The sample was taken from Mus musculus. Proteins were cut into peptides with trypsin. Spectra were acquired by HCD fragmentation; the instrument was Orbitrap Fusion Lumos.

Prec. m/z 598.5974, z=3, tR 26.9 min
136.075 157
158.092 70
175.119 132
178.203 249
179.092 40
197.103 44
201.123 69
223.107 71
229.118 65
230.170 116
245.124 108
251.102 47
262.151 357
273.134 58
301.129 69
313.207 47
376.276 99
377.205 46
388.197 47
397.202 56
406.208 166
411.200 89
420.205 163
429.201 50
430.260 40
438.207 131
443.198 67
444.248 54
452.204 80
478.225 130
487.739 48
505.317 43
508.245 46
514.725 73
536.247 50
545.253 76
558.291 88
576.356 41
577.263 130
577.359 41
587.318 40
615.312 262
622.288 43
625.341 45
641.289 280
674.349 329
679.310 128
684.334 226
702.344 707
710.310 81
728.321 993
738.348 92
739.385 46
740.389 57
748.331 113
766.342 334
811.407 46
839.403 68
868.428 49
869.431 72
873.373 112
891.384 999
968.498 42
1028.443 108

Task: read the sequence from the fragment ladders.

Taking the precursor at m/z 598.5974 with its charge of 3+, we get a neutral mass of 1792.770 Da.

y series (read from the C-terminus; start 19.018, water plus a proton):
y1 175.119: +156.101 = R
y2 262.151: +87.032 = S
y4 478.225: +216.074 = a gap consistent with D + T, or E + S
y5 641.289: +163.064 = Y
y6 728.321: +87.032 = S
y7 891.384: +163.063 = Y
y8 1028.443: +137.059 = H
Going from the last y ion to the whole peptide (MH+): 765.33 = a stretch that the mass alone does not identify

b series, N-terminal end first, starting from the mass of a proton (1.007):
b1 377.205: +376.198 = M(+15.99) with the terminal +229.16
b2 508.245: +131.040 = M
b3 622.288: +114.043 = N
b4 679.310: +57.022 = G
b5 766.342: +87.032 = S

The steps fix [TMT6plex]-M[Oxidation]MNGSHYSY[216.074]SR, where a mass stands for residues that they leave open.

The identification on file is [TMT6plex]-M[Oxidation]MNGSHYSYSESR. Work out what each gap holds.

216.074: SE, 216.075 by calculation
The peptide's calculated mass is 1792.771 Da.

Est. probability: 95%
Identified fragments:
- imm. Y, 136.075
- y1-NH3, 158.092
- y1, 175.119
- internal-YS-CO, 223.107
- tag ion, 230.170
- y2-NH3, 245.124
- internal-YS, 251.102
- y2, 262.151
- internal-HY-CO, 273.134
- internal-HY, 301.129
- b1, 377.205
- b6-H2O²⁺, 443.198
- b2-CH4SO, 444.248
- b6²⁺, 452.204
- y4, 478.225
- b2, 508.245
- y8²⁺, 514.725
- b3-CH4SO, 558.291
- precursor-CH4SO³⁺, 577.263
- b4-CH4SO, 615.312
- b3, 622.288
- y5, 641.289
- b4, 679.310
- b5-CH4SO, 702.344
- y6-H2O, 710.310
- y6, 728.321
- a5, 738.348
- b5-H2O, 748.331
- b5, 766.342
- b6-CH4SO, 839.403
- y7-H2O, 873.373
- y7, 891.384
- y8, 1028.443